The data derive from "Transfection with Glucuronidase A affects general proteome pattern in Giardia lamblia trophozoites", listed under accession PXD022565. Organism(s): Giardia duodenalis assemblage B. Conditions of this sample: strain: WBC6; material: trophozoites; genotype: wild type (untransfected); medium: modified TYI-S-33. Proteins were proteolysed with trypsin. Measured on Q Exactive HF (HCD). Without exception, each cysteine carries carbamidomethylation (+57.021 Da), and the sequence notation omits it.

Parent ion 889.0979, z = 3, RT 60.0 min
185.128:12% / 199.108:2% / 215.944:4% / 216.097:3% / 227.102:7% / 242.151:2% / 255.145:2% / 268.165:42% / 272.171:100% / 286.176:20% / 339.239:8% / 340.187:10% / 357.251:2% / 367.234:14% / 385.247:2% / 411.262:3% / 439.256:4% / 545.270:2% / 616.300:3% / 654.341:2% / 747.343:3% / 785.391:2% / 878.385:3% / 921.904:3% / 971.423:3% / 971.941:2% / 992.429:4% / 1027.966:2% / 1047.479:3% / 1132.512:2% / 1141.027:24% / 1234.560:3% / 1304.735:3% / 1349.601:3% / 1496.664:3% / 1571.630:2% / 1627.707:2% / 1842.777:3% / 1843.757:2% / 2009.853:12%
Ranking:
#1 ALTVPELVSQMFDNKNMMAASDPR, 0.99
Modified residues: none
Molecular formula: C113H185N31O37S3
Monoisotopic mass: 2664.2710 Da
Intensity explained: 88%
Backbone bonds with an ion: 16 of 23
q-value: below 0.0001
Protein's organism: Giardia duodenalis
Precursor neutral mass: 2664.272 Da
Interpreted peaks: 272.17: y2, 268.17: b3-H2O, 1141.03: y20^2, 286.18: b3, 367.23: b4-H2O, 185.13: b2, 340.19: internal PEL, 227.10: internal PE, 439.26: internal VPEL, 992.43: y9, 1234.56: y11, 878.39: y8, 971.42: y17^2, 747.34: y7, 216.10: internal SQ, 1349.60: y12, 1496.66: y13, 411.26: internal LTVP, 1842.78: y16, 616.30: y6, 921.90: y16^2, 545.27: y5, 255.15: y2-NH3, 1132.51: y20-NH3^2, 199.11: internal PE-CO, 1627.71: y14, 1027.97: y18^2, 357.25: a4, 385.25: b4, 654.34: internal PELVSQ